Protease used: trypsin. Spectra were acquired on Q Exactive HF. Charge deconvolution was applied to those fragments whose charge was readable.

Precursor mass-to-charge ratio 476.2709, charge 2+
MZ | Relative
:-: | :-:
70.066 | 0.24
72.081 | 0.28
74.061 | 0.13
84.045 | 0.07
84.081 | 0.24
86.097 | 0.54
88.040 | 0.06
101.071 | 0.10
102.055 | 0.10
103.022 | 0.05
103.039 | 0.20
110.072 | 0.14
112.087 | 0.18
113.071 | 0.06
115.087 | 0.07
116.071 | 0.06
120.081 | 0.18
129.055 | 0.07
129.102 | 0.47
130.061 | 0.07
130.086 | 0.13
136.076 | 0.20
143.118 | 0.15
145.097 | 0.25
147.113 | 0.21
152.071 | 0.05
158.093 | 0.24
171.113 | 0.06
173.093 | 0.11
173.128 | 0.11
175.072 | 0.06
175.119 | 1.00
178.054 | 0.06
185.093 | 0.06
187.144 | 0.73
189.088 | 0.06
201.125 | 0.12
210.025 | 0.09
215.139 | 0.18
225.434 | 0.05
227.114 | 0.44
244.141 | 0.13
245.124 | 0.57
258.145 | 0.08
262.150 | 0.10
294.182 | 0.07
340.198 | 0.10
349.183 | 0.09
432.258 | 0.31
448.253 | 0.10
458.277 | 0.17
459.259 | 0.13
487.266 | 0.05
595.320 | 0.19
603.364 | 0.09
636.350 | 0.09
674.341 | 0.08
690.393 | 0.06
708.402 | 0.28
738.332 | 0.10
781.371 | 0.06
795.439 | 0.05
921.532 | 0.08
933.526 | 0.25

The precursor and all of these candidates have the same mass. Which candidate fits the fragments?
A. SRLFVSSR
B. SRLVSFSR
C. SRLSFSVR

Answer: A

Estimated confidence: almost certain, 99%
Assignments: 72.081 immonium V, 86.097 immonium L/I, 112.087 immonium R-NH3, 120.081 immonium F, 158.093 y1-NH3+, 175.072 SS internal, 175.119 y1+, 227.114 b2-NH3+, 244.141 b2+, 245.124 y2-NH3+, 262.150 y2+, 340.198 b3-NH3+, 349.183 y3+, 448.253 y4+, 487.266 b4-NH3+, 595.320 y5+, 603.364 b5+, 690.393 b6+, 708.402 y6+